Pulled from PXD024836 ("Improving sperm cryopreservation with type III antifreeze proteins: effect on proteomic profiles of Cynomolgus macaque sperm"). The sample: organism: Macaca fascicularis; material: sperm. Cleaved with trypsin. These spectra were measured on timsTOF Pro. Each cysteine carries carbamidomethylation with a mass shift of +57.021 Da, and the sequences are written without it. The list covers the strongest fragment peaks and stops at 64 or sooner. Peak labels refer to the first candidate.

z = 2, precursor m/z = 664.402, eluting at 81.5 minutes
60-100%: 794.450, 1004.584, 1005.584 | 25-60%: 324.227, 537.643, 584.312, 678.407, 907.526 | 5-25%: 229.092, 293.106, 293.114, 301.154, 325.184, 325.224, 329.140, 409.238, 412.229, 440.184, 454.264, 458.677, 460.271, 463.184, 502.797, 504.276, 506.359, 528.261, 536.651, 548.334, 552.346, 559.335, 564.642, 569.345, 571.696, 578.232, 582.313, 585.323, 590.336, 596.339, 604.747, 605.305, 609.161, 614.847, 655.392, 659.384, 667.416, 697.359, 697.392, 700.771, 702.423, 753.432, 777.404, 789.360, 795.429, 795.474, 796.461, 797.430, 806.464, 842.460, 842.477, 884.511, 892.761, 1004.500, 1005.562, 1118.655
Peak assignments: 324.227: b3, 454.264: y7^2, 502.797: y8^2, 559.335: y9^2, 584.312: y4, 655.392: precursor-H2O^2, 697.392: y5, 794.450: y6, 907.526: y7, 1004.584: y8, 1005.584: y8 13C
Sequences that fit:
* LPLPLPLFVYR (0.99)
Mods: none
Monoisotopic mass: 1326.8064 Da
Matched intensity: 37%
Measured neutral mass: 1326.789 Da
Residues whose order the peaks leave open: L1-P2, F8-R11